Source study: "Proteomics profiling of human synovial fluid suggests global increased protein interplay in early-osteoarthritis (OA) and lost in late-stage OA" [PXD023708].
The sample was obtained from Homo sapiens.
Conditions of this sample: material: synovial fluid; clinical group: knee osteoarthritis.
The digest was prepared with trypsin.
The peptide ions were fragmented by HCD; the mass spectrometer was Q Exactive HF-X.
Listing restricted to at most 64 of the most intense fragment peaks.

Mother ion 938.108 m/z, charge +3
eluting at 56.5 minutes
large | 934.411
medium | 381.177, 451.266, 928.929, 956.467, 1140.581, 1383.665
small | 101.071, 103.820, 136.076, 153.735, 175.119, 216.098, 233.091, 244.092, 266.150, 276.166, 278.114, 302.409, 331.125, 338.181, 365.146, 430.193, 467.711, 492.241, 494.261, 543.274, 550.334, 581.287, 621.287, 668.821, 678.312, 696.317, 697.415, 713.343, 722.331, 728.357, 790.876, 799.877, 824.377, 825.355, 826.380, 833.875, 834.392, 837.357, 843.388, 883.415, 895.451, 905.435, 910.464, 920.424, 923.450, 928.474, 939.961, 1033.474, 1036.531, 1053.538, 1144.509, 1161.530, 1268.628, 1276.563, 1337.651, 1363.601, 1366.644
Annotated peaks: y1 +R (175.119) | y2 +T (276.166) | y4 +SE (492.241) | y5 +E (621.287) | y6 +T (722.331) | y7 +D (837.357) | y8 +P (934.411) | y8 2+ (467.711) | y9 +V (1033.474) | y10 +Q (1161.530) | y11 +D (1276.563) | y12 +S (1363.601) | y17 2+ (928.929) | b2 +[Carbamidomethyl]-EG (244.092) | b6 (728.357) | b7 +D (843.388) | b8 +I (956.467) | b12 2+ (668.821) | b17 2+ (939.961) | y10-NH3 (1144.509) | y17-NH3 2+ (920.424) | a2 (216.098) | a8 (928.474) | int(PPA) (266.150) | int(SDQ) (331.125) | int(PPAD) (381.177) | int(SDQV) (430.193) | int(PPADL) (494.261) | imm. Q (101.071)
Putative peptide: [Carbamidomethyl]-EGVQKEDIPPADLSDQVPDTESETR (40%); else E[Carbamidomethyl]GVQKEDIPPADLSDQVPDTESETR (15%); else EGVQK[Carbamidomethyl]EDIPPADLSDQVPDTESETR (15%)
Too few site-determining ions to place the modification firmly.